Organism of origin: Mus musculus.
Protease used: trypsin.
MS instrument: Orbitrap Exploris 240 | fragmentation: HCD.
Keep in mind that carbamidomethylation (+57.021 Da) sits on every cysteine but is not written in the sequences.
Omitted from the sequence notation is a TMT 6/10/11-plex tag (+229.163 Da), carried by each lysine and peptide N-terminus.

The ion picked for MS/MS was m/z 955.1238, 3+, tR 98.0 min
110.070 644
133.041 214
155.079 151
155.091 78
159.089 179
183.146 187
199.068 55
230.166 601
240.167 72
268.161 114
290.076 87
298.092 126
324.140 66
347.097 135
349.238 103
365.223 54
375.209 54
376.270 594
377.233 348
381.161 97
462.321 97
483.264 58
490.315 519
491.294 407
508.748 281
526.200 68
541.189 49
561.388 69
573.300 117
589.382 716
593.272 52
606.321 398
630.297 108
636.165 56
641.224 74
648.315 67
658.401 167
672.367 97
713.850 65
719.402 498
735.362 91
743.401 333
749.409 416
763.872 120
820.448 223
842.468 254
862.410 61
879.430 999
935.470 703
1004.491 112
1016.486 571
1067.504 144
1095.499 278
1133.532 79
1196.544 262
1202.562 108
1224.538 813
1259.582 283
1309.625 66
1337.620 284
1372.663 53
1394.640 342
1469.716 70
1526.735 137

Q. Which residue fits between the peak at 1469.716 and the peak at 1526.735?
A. The spacing of 57.019 matches glycine (G), whose residue mass is 57.021.

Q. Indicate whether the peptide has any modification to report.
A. No.

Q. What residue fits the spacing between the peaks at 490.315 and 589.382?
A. A difference of 99.067 is observed; it matches valine (V), residue mass 99.068.

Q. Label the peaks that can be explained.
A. {"376.270": "y1", "491.294": "y2", "606.321": "y3", "719.402": "y4", "879.430": "y5", "1016.486": "y6", "508.748": "y6 2+", "1202.562": "y7", "1259.582": "y8", "630.297": "y8 2+", "1372.663": "y9", "1469.716": "y10", "735.362": "y10 2+", "1526.735": "y11", "763.872": "y11 2+", "377.233": "b1", "490.315": "b2", "589.382": "b3", "749.409": "b4", "820.448": "b5", "935.470": "b6", "1095.499": "b7", "1224.538": "b8", "1337.620": "b9", "1394.640": "b10", "862.410": "y5-NH3", "593.272": "y7-NH3 2+", "349.238": "a1", "462.321": "a2", "561.388": "a3", "1067.504": "a7", "1196.544": "a8", "1309.625": "a9", "155.079": "internal GP", "268.161": "internal IGP", "290.076": "internal CE", "298.092": "internal HC", "324.140": "internal WH", "347.097": "internal CAD", "381.161": "internal GWH", "526.200": "internal HCLD", "541.189": "internal GWHC", "110.070": "imm H", "133.041": "imm C(cam)", "159.089": "imm W", "230.166": "whole tag"}

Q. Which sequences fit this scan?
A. {"FLVCADCEIGPIGWHCLDDK": "99%"}